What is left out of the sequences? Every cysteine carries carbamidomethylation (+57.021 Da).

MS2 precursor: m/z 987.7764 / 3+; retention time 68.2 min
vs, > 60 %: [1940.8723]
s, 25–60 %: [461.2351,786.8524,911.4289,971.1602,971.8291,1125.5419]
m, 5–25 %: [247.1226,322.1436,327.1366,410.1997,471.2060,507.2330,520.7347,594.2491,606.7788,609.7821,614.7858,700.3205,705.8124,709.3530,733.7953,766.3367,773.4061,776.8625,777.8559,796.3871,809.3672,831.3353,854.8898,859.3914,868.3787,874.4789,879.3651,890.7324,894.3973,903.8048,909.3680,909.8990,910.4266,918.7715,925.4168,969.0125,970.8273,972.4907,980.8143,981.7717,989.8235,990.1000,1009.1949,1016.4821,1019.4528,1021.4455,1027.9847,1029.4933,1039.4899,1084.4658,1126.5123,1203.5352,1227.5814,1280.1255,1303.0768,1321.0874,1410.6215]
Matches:
1. SSFPSN[Deamidated]GTELPQYYYTSQNSTFDQAK | 0.70
2. SSFPSNGTELPQYYYTSQ[Deamidated]NSTFDQAK | 0.05
The peaks do not settle the modification site.
Precursor neutral mass: 2960.307 Da
Ions assigned under the best match: 322.1436 -> b3 | 461.2351 -> y4 | 709.3530 -> y6 | 776.8625 -> y13²⁺ | 796.3871 -> y7 | 910.4266 -> y8 | 981.7717 -> precursor-H2O³⁺ | 1021.4455 -> b10 | 1940.8723 -> y16

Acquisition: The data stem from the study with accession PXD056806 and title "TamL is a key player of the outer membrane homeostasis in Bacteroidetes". The sample was sourced from Flavobacterium johnsoniae. Protein digestion was performed with trypsin. Source instrument: timsTOF Pro.